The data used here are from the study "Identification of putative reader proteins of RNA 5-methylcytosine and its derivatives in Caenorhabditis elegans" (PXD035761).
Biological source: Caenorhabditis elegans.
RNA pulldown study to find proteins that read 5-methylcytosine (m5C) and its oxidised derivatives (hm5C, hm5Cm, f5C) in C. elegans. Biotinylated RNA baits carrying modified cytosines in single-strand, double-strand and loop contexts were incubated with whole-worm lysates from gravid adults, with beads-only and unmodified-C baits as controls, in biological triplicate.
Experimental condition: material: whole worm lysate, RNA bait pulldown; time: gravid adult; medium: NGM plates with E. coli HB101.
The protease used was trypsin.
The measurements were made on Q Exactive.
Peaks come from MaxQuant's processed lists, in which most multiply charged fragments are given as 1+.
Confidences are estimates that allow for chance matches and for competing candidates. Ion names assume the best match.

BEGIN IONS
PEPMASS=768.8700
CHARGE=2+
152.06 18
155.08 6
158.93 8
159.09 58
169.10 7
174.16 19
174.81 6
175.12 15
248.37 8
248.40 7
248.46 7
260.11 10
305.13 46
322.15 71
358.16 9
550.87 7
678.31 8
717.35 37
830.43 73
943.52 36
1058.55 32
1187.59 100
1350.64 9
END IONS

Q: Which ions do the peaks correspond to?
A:
ion	m/z
y1 +R	175.12
y6	717.35
y7 +L	830.43
y8 +L	943.52
y9 +D	1058.55
y10 +E	1187.59
a2	322.15
int. EDL	358.16
W immonium	159.09

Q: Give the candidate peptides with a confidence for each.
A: {"WYEDLLEQEGVR": "99%"}

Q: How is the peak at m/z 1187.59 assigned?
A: That peak, m/z 1187.59, is y10: the last 10 residues (EDLLEQEGVR), charge 1+.

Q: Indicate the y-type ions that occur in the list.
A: y1, y6, y7, y8, y9 and y10.

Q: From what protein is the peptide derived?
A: Prolyl 4-hydroxylase subunit alpha-1 (dpy-18, Q10576), residues 246 to 257 (other genes whose proteins hold it: 1).